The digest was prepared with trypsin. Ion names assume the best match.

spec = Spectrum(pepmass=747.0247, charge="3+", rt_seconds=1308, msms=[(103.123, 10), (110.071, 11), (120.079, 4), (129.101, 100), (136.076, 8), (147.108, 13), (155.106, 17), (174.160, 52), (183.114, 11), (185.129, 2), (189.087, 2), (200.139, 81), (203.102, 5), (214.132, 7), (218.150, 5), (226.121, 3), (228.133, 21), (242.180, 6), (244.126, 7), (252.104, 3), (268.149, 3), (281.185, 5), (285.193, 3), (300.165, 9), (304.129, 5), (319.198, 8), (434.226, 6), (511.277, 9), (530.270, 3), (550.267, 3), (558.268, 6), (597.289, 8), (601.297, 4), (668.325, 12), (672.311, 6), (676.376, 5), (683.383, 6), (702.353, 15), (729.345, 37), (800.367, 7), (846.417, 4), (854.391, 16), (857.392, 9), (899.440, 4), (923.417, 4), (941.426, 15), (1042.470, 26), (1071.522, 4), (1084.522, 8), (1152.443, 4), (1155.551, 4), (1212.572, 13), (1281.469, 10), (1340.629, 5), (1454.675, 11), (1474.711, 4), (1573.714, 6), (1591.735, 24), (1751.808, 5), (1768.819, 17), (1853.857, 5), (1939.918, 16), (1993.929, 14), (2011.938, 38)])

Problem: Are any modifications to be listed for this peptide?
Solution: Nope.

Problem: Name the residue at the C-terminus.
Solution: K, that is, lysine.

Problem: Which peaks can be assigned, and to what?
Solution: y2 at 218.150; y3 at 319.198; y4 at 434.226; y5 at 597.289; y6 at 668.325; y8 at 854.391; y9 at 941.426; y10 at 1042.470; y11 at 1155.551; y12 at 1212.572; y13 at 1340.629; y14 at 1454.675; y15 at 1591.735; y17 at 1853.857; y19 at 2011.938; b2 at 228.133; b8 at 899.440; b10 at 1084.522; y1-H2O at 129.101; y9-H2O at 923.417; y15-H2O at 1573.714; y19-H2O at 1993.929; a2 at 200.139; int IA at 185.129; int TS at 189.087; immonium H at 110.071; immonium Y at 136.076

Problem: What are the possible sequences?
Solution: NIASYVHNQGITSGEAYDTAK
Probability: 99%
Other contenders: n/a

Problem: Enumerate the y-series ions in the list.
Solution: y2, y3, y4, y5, y6, y8, y9, y10, y11, y12, y13, y14, y15, y17 and y19.